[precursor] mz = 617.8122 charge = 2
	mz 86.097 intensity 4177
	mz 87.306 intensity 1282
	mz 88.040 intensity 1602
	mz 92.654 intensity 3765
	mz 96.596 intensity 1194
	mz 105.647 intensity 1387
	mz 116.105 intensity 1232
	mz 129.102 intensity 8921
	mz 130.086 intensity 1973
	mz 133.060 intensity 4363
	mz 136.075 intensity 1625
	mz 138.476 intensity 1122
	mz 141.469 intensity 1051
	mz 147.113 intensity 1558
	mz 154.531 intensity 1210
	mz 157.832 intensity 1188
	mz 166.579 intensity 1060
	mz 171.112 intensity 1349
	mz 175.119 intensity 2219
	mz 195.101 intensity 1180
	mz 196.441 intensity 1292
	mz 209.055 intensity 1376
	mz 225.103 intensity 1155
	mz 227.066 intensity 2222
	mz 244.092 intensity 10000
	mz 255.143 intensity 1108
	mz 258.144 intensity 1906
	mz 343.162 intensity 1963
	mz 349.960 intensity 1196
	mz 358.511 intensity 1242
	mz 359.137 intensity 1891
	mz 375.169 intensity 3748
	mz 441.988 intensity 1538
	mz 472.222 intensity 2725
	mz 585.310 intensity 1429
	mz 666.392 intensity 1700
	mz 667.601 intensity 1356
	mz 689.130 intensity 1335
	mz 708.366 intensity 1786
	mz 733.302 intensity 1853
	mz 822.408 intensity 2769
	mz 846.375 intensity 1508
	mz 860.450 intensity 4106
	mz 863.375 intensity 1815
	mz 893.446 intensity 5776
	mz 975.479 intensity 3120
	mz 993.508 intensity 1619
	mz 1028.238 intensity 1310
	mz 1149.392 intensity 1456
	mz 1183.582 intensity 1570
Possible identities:
- KMDPTC(+57.02)IIEK (high)
Molecular formula: C52H91N13O17S2; Precursor mass error: +0.1 ppm; Explained intensity: 36%; Bond coverage: 6 of 9; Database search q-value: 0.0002
Peak identities:
ion	m/z
y1	147.113
y7	860.450
y8	975.479
b3	375.169
b4	472.222
b6	733.302
b7	846.375
y1-H2O	129.102
y1-NH3	130.086
y2-H2O	258.144
internal-PTC(+57.02)	359.137
internal-PTC(+57.02)II	585.310
imm(L/I)	86.097
imm(D)	88.040
Looks chimeric with: DQVANSAFVER, 2+, precursor 618.30. Ions: y1 175.119, b2 244.092, b3 343.162, y6 708.366, y7 822.408, y8 893.446

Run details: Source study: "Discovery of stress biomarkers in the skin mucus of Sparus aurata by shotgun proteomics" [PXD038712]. The sample derives from Sparus aurata. Recorded for this sample: material: skin mucus; treatment: hypoxia. Proteins were cut into peptides with trypsin. Instrument | Q Exactive.